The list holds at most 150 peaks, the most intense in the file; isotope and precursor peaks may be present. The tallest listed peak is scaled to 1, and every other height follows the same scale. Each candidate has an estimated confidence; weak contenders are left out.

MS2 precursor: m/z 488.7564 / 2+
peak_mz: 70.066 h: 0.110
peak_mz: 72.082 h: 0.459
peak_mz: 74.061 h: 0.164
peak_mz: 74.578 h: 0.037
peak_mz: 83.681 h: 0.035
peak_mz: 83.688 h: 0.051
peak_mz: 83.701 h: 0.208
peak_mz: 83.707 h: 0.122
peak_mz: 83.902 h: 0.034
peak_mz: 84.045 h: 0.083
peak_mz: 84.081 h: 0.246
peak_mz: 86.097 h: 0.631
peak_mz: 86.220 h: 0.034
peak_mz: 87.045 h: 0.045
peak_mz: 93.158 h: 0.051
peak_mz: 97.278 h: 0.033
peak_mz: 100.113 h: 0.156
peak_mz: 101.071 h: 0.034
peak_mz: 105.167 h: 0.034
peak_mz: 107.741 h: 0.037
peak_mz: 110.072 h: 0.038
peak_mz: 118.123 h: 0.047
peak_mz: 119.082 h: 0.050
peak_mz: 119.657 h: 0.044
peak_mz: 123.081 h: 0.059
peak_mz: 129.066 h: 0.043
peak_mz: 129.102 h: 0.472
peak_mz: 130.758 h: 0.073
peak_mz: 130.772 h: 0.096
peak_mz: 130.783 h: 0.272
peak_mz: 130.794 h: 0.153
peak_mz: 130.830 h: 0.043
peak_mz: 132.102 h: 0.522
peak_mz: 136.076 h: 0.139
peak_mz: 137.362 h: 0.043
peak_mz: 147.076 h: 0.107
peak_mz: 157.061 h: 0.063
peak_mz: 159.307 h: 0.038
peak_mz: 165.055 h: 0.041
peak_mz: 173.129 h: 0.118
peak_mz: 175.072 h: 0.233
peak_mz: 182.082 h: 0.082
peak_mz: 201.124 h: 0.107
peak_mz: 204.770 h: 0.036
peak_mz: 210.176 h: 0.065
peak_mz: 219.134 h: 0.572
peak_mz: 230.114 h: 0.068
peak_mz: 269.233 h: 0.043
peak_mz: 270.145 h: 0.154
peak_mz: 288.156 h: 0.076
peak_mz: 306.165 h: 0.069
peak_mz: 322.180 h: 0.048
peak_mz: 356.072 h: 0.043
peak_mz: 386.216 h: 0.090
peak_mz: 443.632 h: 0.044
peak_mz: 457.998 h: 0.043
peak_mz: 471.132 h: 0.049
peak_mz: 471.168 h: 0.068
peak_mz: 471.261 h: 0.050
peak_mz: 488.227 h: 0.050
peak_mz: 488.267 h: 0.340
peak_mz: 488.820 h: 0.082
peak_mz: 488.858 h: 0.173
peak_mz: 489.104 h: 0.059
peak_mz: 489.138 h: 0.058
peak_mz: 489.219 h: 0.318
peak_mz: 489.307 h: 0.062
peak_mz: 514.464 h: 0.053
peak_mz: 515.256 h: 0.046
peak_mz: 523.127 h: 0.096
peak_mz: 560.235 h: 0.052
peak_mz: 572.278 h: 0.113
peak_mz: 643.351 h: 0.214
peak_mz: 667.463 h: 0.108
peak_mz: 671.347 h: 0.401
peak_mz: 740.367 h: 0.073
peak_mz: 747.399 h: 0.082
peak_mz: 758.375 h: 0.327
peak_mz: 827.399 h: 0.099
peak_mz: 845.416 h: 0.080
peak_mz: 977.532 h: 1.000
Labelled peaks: immonium V 72.082, a_1 74.061, immonium E-H2O 84.045, immonium L/I 86.097, immonium Q 101.071, y_1 132.102, internal-SS-CO 147.076, internal-SS-H2O 157.061, internal-SS 175.072, y_2-H2O 201.124, y_2 219.134, b_2 230.114, y_3-H2O 288.156, y_3 306.165, b_3 386.216, b_4 515.256, b_5 572.278, a_6 643.351, b_6 671.347, b_7-H2O 740.367, y_7 747.399, b_7 758.375, b_8-H2O 827.399, b_8 845.416
Best candidate: TQREGVSSL, 99%
Modified residues: none
Chemical formula: C39H69N13O16
Calculated monoisotopic mass: 975.4985 Da
Matched intensity: 43%
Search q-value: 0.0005
Protein: Interferon regulatory factor 7 (IRF7, Q92985)
Residues: 465-473
Protein's organism: Homo sapiens
Neutral mass: 975.498 Da

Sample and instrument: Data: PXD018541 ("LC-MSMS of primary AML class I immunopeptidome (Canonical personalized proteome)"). This one is from Homo sapiens. Recorded for this sample: material: leukemic blasts; clinical group: acute myeloid leukemia; extract: MHC class I peptides. The peptides were not produced by a protease digestion step. Tandem mass spectra were obtained on Q Exactive HF.